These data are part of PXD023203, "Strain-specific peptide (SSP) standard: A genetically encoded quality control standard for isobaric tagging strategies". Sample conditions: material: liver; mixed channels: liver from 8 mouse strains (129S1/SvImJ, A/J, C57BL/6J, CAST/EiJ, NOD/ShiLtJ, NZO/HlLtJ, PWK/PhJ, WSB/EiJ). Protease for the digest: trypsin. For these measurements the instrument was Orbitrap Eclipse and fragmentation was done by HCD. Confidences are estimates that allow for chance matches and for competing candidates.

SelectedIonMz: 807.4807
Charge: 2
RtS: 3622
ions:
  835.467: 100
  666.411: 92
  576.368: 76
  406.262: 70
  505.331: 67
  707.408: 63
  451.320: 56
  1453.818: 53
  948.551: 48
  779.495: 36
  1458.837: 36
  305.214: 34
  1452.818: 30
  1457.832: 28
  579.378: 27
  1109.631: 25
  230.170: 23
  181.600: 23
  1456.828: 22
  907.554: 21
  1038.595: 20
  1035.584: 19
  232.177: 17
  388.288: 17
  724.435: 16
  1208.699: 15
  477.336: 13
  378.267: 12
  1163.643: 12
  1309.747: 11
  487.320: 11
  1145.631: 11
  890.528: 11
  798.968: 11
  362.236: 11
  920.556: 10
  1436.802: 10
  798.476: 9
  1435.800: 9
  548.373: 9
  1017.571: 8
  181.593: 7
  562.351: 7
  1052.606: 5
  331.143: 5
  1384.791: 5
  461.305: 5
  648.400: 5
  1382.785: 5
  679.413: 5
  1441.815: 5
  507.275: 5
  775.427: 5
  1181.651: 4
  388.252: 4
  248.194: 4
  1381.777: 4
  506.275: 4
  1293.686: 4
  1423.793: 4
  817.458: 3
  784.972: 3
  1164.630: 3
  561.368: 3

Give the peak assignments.
| m/z | ion |
|---|---|
| 451.320 | y1 |
| 579.378 | y2 |
| 666.411 | y3 |
| 779.495 | y4 |
| 907.554 | y5 |
| 1038.595 | y6 |
| 1109.631 | y7 |
| 1208.699 | y8 |
| 406.262 | b1 |
| 505.331 | b2 |
| 576.368 | b3 |
| 707.408 | b4 |
| 835.467 | b5 |
| 948.551 | b6 |
| 1035.584 | b7 |
| 1163.643 | b8 |
| 561.368 | y2-H2O |
| 562.351 | y2-NH3 |
| 648.400 | y3-H2O |
| 890.528 | y5-NH3 |
| 487.320 | b2-H2O |
| 817.458 | b5-H2O |
| 1017.571 | b7-H2O |
| 1145.631 | b8-H2O |
| 378.267 | a1 |
| 477.336 | a2 |
| 548.373 | a3 |
| 679.413 | a4 |
| 920.556 | a6 |
| 798.476 | parent-H2O++ |
| 798.968 | parent-NH3++ |
| 331.143 | internal AMQ |
| 305.214 | whole tag |
| 1164.630 | b8 M+1 |

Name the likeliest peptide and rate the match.
(tmtpro)-TVAMQISQK(tmtpro)
Confidence: confident, 99%
Other contenders: -